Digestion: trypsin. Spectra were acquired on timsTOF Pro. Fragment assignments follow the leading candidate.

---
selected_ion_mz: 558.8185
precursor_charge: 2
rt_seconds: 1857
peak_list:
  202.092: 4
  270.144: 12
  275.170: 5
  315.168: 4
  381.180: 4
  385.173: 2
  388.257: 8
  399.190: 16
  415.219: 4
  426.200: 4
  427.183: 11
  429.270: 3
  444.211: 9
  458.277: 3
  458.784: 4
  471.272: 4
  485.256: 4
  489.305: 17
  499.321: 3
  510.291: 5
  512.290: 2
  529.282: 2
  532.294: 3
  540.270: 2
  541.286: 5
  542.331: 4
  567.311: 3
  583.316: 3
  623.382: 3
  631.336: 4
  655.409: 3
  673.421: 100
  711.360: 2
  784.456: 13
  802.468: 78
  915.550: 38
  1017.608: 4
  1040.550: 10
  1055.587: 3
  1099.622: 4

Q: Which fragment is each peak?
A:
- 275.170: y3 +GAK
- 388.257: y4 +I
- 489.305: y5 +T
- 673.421: y7 +IA
- 802.468: y8 +E
- 915.550: y9 +L
- 458.277: y9++
- 315.168: b3 +SNL
- 444.211: b4 +E
- 542.331: y6-H2O
- 655.409: y7-H2O
- 784.456: y8-H2O
- 426.200: b4-H2O
- 427.183: b4-NH3
- 540.270: b5-NH3
- 711.360: b7-H2O
- 415.219: int(EIAT)

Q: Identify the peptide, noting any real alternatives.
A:
1. SNLEIATIGAK | very strong, 99%